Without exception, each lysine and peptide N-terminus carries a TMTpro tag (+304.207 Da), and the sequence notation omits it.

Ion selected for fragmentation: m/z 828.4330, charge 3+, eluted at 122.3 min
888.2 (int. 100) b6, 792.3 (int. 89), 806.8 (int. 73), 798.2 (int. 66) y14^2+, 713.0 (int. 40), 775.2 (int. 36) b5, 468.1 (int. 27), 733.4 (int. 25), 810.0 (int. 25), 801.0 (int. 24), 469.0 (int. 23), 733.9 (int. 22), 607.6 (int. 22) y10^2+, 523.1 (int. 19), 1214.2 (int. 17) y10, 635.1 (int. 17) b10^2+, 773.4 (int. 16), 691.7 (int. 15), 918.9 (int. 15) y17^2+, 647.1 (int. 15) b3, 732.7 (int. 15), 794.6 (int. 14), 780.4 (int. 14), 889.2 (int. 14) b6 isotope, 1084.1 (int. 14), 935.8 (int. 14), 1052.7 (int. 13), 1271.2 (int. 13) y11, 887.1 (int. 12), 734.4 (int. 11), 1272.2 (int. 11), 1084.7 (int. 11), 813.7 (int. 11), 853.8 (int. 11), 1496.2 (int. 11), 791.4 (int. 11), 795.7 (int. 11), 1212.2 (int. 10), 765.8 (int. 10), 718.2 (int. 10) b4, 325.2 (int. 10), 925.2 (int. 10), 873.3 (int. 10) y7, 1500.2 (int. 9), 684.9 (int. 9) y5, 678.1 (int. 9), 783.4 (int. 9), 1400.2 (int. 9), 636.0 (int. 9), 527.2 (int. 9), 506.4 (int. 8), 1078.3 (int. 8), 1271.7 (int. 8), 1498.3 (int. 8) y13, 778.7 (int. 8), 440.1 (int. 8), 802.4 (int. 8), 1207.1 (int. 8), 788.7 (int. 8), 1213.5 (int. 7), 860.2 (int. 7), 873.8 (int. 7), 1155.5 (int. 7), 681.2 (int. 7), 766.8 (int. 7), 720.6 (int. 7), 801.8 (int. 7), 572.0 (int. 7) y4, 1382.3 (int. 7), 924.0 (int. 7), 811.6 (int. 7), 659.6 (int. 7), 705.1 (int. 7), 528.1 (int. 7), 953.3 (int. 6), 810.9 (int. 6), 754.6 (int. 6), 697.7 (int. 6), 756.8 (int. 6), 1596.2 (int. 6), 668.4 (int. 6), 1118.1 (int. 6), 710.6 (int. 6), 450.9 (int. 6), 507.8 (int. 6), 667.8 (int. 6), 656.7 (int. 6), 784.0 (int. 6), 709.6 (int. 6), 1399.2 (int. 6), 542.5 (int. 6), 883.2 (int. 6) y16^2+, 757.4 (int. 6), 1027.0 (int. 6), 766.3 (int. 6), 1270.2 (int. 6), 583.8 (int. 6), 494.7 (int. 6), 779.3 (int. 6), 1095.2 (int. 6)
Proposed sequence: NLDAGLPVQGPEDSTLHM(+15.99)IR (99%)
PTMs: oxidation on M18; Molecular formula: C100[13C]7H176N28[15N]2O35S; Monoisotopic mass: 2482.2811 Da; Precursor error: -1.6 ppm; Explained intensity: 27%; Bond coverage: 10 of 19; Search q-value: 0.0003

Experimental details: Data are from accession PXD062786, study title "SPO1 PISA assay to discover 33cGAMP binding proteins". The sample material stems from Bacillus phage SPO1. The sample: material: phage-infected cell lysate; extract: soluble protein after heat treatment (PISA); multiplexed conditions: buffer control, 3′3′-cGAMP 200 µM, 3′3′-cGG 200 µM; heat gradient 48–58 °C. Cleavage enzyme: trypsin. Acquisition details: instrument Orbitrap Eclipse, fragmentation CID. Expect fragment mass errors of up to 0.5 m/z.